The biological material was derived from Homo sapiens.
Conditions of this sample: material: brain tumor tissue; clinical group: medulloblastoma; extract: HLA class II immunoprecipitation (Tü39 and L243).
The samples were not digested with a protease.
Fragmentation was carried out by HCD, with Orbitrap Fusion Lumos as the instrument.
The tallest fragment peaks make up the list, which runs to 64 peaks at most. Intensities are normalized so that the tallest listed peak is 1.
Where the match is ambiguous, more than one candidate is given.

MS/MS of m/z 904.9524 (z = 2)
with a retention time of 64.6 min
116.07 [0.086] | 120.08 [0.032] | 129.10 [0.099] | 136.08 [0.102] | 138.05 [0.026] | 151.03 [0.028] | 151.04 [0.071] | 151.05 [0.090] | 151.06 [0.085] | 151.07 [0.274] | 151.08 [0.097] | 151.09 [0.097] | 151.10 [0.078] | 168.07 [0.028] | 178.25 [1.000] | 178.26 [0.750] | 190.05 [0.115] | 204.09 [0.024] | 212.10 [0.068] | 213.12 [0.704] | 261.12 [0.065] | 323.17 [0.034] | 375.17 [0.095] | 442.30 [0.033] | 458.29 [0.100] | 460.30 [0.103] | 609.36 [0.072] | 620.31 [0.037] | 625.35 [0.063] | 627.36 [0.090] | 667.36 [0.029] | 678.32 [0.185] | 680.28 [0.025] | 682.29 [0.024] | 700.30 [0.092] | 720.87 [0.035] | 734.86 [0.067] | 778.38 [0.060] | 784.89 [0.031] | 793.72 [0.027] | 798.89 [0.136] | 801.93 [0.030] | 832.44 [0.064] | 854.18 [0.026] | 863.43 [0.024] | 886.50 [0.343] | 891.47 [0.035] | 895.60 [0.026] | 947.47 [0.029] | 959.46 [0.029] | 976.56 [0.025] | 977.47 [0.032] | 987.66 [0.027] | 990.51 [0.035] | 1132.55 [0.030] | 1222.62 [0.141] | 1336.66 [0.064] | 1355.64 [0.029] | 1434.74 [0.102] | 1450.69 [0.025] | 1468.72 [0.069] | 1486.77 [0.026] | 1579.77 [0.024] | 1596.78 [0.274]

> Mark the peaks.
  116.07 y1
  213.12 y2
  832.44 y8
  990.51 y10
  1434.74 y14
  261.12 b2
  375.17 b3
  977.47 b9
  1355.64 b13
  678.32 b13(2+)
  1468.72 b14
  734.86 b14(2+)
  1596.78 b15
  798.89 b15(2+)
  323.17 y3-18
  959.46 b9-18
  620.31 int PSHGIQ
  120.08 Imm-F
  136.08 Imm-Y

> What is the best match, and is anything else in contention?
YPNPSFLGTPSHGIQPP
Confidence: confident